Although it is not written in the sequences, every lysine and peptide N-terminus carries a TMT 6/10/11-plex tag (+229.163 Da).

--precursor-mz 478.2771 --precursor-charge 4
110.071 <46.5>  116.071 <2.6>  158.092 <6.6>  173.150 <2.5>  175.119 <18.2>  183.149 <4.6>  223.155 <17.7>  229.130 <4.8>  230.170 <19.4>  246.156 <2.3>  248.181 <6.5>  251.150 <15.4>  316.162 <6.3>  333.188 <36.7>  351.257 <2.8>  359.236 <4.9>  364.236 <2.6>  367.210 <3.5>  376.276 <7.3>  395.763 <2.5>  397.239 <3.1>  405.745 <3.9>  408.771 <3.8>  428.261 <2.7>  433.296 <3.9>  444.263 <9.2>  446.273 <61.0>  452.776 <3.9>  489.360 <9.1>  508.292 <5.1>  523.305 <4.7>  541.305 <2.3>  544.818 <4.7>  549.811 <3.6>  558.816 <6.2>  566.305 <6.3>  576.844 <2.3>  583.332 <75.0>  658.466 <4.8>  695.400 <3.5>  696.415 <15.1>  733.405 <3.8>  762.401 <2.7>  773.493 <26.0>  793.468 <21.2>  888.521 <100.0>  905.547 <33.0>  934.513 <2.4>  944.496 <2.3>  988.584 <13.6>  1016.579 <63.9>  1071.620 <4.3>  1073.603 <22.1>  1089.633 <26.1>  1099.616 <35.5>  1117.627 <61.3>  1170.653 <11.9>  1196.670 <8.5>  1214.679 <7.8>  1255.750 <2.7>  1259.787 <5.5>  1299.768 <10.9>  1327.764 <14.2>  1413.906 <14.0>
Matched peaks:
mz,ion
175.12,y1+
246.16,y2+
333.19,y3+
446.27,y4+
583.33,y5+
696.42,y6+
793.47,y7+
397.24,y7++
658.47,b2+
773.49,b3+
888.52,b4+
1016.58,b5+
1117.63,b6+
1214.68,b7+
1327.76,b8+
158.09,y1-NH3+
229.13,y2-NH3+
316.16,y3-NH3+
428.26,y4-H2O+
566.31,y5-NH3+
1099.62,b6-H2O+
1196.67,b7-H2O+
988.58,a5+
1089.63,a6+
1299.77,a8+
223.16,internal LH-CO
251.15,internal LH
364.24,internal LHI
110.07,imm H
230.17,tag ion
Candidate: AKDDQTPLHISAR (confidence 99%)
Modified residues: only the fixed ones
Calculated monoisotopic mass: 1909.0787 Da
Mass error: +0.3 ppm
Explained intensity: 78%
Bond coverage: 11 of 12
Observed mass: 1909.079 Da

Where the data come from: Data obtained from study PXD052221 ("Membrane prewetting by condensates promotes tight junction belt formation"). Species sampled: Canis lupus familiaris. For digestion, trypsin was used. The measurements were made on Orbitrap Fusion Lumos.